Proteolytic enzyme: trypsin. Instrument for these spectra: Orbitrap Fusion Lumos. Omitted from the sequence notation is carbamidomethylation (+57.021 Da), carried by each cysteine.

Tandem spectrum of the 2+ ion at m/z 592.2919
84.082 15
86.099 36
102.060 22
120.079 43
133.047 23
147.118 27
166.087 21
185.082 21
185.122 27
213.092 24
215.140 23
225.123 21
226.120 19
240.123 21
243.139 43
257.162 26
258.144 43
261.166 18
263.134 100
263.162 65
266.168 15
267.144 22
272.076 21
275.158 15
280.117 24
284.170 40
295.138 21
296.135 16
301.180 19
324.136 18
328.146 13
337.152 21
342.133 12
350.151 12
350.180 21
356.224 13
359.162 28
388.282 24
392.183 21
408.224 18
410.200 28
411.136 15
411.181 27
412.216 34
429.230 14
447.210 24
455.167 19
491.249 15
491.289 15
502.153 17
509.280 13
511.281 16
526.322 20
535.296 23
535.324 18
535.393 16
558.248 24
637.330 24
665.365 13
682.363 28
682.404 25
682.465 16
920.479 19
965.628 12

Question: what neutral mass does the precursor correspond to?
The neutral mass is 1182.569 Da, from (m/z − 1.00728) × 2.

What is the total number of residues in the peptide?
A total of 9 residues.

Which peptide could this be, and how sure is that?
(-17.03)-QTECFFLQK
Confidence: 98%

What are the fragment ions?
y1 at 147.118 | y4 at 535.324 | y5 at 682.404 | b2 at 213.092 | b3 at 342.133 | b4 at 502.153 | y2-H2O at 257.162 | y2-NH3 at 258.144 | y5-NH3 at 665.365 | b3-H2O at 324.136 | imm K-NH3 at 84.082 | imm L/I at 86.099 | imm F at 120.079 | imm C(cam) at 133.047